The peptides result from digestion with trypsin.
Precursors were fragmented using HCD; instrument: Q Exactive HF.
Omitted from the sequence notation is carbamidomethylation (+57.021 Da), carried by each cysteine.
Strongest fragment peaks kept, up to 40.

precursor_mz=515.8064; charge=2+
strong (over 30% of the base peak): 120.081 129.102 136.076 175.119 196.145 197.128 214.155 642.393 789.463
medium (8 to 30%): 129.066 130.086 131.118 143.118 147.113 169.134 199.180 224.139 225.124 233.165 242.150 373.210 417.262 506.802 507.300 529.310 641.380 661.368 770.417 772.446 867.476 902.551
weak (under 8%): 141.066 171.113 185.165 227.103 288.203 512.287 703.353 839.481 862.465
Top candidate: QLFIRPEK
Probability correct: 99%
Mass error: +1.1 ppm; Matched intensity: 63%; Neutral mass: 1029.598 Da; Order not shown by the fragments: P6-E7
Fragment assignments:
y6+	789.463
imm(F)	120.081
a2+	214.155
y5+	642.393
y1-H2O+	129.102
y1+	147.113
y4+	529.310
b2-H2O+	224.139
y1-NH3+	130.086
y3+	373.210
b2+	242.150
y7+	902.551
internal FIR	417.262
precursor-H2O++ isotope	507.300
precursor-H2O++	506.802
b5-NH3+	641.380
b7-NH3+	867.476
b2-NH3+	225.124
y4-NH3+	512.287
internal PE	227.103